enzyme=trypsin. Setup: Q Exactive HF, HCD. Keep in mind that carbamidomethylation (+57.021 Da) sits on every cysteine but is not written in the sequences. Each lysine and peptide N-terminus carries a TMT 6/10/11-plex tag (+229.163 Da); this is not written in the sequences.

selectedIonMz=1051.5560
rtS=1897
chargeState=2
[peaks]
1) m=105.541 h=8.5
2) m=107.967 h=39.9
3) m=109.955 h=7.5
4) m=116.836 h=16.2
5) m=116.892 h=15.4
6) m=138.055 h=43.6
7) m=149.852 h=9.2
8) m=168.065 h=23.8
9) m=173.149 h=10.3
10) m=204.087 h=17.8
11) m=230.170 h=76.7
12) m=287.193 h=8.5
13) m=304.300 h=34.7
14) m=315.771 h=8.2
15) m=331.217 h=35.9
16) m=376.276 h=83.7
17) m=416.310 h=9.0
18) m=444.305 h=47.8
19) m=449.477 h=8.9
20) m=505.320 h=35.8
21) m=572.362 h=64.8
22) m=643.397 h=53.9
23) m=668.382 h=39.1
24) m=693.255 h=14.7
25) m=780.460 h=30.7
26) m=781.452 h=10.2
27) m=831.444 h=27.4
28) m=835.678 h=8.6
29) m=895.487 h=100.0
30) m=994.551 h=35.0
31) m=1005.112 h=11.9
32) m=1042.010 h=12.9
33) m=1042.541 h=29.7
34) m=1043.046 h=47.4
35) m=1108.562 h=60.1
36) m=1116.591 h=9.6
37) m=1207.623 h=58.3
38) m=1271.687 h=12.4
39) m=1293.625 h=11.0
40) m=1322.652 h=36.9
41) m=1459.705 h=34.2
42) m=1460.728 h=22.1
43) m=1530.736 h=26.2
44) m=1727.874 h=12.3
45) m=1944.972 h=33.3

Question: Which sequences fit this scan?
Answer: TIQAHDVGGYYYEK
Estimated confidence: almost certain

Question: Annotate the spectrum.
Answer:
230.170 cleaved tag
331.217 b1
376.276 y1
416.310 a2
444.305 b2
505.320 y2
572.362 b3
643.397 b4
668.382 y3
780.460 b5
831.444 y4
895.487 b6
994.551 b7
1042.541 precursor-H2O 2+
1043.046 precursor-NH3 2+
1108.562 y7
1207.623 y8
1322.652 y9
1459.705 y10
1530.736 y11

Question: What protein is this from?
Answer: Microtubule-associated protein 1B (Map1b, P15205), residues 1888 to 1901.

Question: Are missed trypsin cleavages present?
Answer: No.